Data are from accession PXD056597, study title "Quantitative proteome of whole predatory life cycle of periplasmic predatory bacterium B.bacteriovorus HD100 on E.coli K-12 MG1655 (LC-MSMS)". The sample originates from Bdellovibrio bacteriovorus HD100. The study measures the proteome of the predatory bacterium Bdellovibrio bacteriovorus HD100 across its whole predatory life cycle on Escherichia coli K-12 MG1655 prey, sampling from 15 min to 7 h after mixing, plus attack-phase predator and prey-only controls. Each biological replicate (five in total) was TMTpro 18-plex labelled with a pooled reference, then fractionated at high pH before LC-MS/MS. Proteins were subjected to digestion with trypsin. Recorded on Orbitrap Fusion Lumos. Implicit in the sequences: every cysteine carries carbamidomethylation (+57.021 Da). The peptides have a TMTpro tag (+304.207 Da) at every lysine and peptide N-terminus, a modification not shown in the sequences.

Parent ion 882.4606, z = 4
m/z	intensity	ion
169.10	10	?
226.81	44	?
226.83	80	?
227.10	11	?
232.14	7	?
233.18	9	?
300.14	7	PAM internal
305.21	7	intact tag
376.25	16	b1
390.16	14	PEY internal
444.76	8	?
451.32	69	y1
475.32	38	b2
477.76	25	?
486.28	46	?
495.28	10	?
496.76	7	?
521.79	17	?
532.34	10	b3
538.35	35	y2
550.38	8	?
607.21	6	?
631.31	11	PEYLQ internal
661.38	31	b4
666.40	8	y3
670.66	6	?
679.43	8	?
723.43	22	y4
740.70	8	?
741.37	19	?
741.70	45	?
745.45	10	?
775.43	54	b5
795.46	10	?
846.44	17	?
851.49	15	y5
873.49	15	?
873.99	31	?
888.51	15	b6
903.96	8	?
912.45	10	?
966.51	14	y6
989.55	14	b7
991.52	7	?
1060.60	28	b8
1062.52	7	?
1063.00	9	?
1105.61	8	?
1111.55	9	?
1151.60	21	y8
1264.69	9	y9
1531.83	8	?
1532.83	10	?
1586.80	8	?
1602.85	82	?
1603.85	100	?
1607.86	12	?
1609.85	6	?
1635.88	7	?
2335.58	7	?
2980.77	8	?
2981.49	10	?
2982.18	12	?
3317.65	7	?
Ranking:
1. AVGENLTAPAMPEYLQSWINADQGQSK - almost certain
Calculated mass: 3525.8059 Da | Precursor error: +2.1 ppm | Share of listed intensity explained: 36% | Bond coverage: 16 of 26 | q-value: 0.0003